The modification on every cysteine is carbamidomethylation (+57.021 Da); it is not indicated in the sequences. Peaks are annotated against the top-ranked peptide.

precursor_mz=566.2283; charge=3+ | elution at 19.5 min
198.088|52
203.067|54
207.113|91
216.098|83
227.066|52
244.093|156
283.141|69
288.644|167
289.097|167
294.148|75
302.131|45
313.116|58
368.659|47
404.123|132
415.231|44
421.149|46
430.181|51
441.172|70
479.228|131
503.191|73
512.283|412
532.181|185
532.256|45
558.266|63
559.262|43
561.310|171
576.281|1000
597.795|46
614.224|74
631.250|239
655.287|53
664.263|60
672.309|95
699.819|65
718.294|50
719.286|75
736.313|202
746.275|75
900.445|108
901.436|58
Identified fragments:
  294.148 y2 +M(+15.99)K
  479.228 y4 +GQ
  576.281 y5 +P
  288.644 y5++
  736.313 y6 +C
  368.659 y6++
  244.093 b2 +DQ
  404.123 b3 +C
  532.181 b4 +Q
  631.250 b5 +V
  746.275 b6 +D
  415.231 y4-CH4SO
  512.283 y5-CH4SO
  672.309 y6-CH4SO
  719.286 y6-NH3
  718.294 y12-H2O++
  227.066 b2-NH3
  614.224 b5-NH3
  216.098 a2
  203.067 DS internal
  283.141 PGQ internal
  289.097 QC internal
  503.191 CQVD internal
Match: DQCQVDSQCPGQM(+15.99)K
Estimated confidence: 0.99
Next best: none
Elemental formula: C64H105N21O27S3
Monoisotopic mass: 1695.6651 Da
Bonds covered: 9 of 13
Protein: WAP four-disulfide core domain protein 2 (WFDC2, Q14508)
Taxon: Homo sapiens
Measured neutral mass: 1695.663 Da
Stretches of unproven order: D1-Q2, S7-Q8, G11-Q12, M13-K14

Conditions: The sample was taken from Homo sapiens. Proteins were proteolysed with trypsin. The measurements used Q Exactive as the mass spectrometer and HCD for fragmentation.